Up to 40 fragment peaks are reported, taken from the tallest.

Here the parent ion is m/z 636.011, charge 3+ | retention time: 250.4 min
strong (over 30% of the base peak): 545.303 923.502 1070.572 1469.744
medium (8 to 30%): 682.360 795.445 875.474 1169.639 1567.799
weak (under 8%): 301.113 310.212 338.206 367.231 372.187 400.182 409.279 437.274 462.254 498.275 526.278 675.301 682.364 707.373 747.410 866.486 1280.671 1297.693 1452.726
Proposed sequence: (pyro)-QLLVGDQVFGALHPTATR [very high, 99%]
PTMs: cyclisation to pyroglutamate on the N-terminus | Elemental formula: C86H136N24O25 | Calculated monoisotopic mass: 1905.0108 Da | Matched intensity: 84% | From protein: Enoyl reductase (ER) domain-containing protein (LOC112291566, A9TL14) | Residues: 106-123 | Species: Physcomitrium patens | Precursor neutral mass: 1905.011 Da | Order not shown by the fragments: Q1-L3, G5-D6, P14-R18
Peaks accounted for: internal GDQ 301.113, a3 310.212, b3 338.206, internal VGDQ 400.182, a4 409.279, b4 437.274, y9^2+ 462.254, y5 545.303, y6 682.364, y7 795.445, y8 866.486, y9 923.502, y10 1070.572, y11 1169.639, y12-NH3 1280.671, y12 1297.693, y14-NH3 1452.726, y14 1469.744

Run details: The sample is from Physcomitrium patens. Protein digestion was performed with trypsin. The mass spectrometer used for acquisition was LTQ Orbitrap Velos.